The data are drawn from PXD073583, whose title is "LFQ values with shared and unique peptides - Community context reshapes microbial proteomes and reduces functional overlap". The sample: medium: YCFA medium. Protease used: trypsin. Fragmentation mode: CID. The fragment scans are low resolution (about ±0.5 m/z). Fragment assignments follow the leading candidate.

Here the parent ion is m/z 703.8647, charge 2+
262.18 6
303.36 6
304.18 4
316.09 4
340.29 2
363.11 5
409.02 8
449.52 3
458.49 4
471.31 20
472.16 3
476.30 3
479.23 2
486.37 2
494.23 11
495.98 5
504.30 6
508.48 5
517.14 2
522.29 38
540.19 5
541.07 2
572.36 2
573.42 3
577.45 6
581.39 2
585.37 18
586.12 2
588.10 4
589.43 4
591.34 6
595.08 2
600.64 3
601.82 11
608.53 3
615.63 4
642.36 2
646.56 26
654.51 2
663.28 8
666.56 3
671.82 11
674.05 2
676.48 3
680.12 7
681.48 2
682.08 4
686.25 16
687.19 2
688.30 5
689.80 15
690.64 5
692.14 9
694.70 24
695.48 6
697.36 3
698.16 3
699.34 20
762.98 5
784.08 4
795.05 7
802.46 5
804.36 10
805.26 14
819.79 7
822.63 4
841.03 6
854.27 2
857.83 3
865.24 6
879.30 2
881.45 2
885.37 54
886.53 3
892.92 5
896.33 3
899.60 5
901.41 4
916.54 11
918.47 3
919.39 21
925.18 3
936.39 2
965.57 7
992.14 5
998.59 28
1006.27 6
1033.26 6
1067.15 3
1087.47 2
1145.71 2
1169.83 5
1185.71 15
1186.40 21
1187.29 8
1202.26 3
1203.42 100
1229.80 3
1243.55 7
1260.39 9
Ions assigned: 303.36 is y3 | 471.31 is y5 | 585.37 is y6 | 699.34 is y7 | 885.37 is y8 | 998.59 is y9 | 601.82 is y11 2+ | 262.18 is b3 | 409.02 is b4 | 522.29 is b5 | 936.39 is b8 | 1203.42 is b11 | 1260.39 is b12 | 504.30 is b5-H2O | 804.36 is b7-H2O | 805.26 is b7-NH3 | 918.47 is b8-H2O | 919.39 is b8-NH3 | 1087.47 is b10-NH3 | 1186.40 is b11-NH3 | 1243.55 is b12-NH3 | 494.23 is a5 | 1185.71 is b11-H2O or y11-NH3 | 694.70 is precursor-H2O 2+ | 472.16 is y5 isotope | 886.53 is y8 isotope | 1187.29 is b11-NH3 isotope
Candidates:
1) GFGFLWNNPAVGK	secure
Elemental formula: C68H95N17O16
Matched intensity: 58%
Cleavages seen: 10 of 12
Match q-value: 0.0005
Protein match: Alpha-D-xyloside xylohydrolase (SAMN02745229_02850, A0A1M5ZZU1)
Order taken from the database: G1-F2, P9-A10